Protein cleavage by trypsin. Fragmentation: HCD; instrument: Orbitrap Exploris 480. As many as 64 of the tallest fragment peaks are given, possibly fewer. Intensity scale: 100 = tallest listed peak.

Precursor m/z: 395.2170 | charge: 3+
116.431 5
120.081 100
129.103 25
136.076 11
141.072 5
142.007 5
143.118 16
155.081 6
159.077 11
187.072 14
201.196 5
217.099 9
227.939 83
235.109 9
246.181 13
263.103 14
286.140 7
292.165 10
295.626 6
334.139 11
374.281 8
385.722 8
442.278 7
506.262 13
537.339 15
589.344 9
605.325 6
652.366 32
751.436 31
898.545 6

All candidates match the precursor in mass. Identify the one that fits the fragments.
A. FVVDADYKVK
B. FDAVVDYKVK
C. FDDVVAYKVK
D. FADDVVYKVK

Pick B, FDAVVDYKVK. Per candidate, the matched b and y ions number 4 for A, 7 for B, 4 for C and 4 for D.

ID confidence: secure, 99%
Marked peaks: 246.181: y2; 374.281: y3; 537.339: y4; 652.366: y5; 751.436: y6; 263.103: b2; 334.139: b3; 129.103: y1-H2O; 235.109: a2; 159.077: internal-DA-CO; 187.072: internal-DA; 286.140: internal-DAV; 292.165: internal-YK; 506.262: internal-VDYK; 120.081: F immonium; 136.076: Y immonium